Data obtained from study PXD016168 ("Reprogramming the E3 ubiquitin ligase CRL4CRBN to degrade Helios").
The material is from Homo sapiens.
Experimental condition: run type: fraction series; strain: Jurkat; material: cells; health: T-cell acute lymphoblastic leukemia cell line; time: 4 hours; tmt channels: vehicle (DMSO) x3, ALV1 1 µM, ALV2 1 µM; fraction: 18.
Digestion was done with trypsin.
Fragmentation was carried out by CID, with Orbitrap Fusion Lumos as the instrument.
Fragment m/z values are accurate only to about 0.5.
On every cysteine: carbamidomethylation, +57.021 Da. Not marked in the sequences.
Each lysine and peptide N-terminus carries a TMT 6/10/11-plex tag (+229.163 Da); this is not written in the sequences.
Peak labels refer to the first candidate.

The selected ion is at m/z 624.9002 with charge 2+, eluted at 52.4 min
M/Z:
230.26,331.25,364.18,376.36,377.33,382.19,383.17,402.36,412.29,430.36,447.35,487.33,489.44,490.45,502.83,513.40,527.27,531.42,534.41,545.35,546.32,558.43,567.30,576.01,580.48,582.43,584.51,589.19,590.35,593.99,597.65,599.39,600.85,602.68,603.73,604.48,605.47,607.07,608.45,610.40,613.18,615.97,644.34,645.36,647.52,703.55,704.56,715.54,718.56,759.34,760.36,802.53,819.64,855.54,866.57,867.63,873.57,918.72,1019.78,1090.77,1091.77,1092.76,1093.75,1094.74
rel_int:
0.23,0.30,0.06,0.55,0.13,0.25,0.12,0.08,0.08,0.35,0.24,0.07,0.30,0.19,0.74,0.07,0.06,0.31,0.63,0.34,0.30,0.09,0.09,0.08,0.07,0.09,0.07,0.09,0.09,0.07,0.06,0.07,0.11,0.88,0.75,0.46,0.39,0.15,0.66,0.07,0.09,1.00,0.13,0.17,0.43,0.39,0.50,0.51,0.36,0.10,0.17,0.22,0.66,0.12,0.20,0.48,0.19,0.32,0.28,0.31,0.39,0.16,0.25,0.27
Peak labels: 376.36 (y1 +K), 447.35 (y2 +A), 534.41 (y3 +S), 647.52 (y4 +I), 718.56 (y5 +A), 819.64 (y6 +T), 918.72 (y7 +V), 331.25 (b1 +T), 430.36 (b2 +V), 531.42 (b3 +T), 715.54 (b5 +AI), 802.53 (b6 +S), 873.57 (b7 +A), 412.29 (b2-18), 513.40 (b3-18), 584.51 (b4-18), 855.54 (b7-18), 402.36 (a2), 615.97 (prec-18^2), 377.33 (y1 iso1)
Best match: TVTAISAK
ID confidence: confident
Modifications: only the fixed ones
Calculated mass: 1247.7855 Da
Mass error: +0.3 ppm
Explained intensity: 38%
Backbone bonds with an ion: 7 of 7
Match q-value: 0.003
Measured neutral mass: 1247.786 Da
Termini: one end was not made by the enzyme
Order not shown by the fragments: none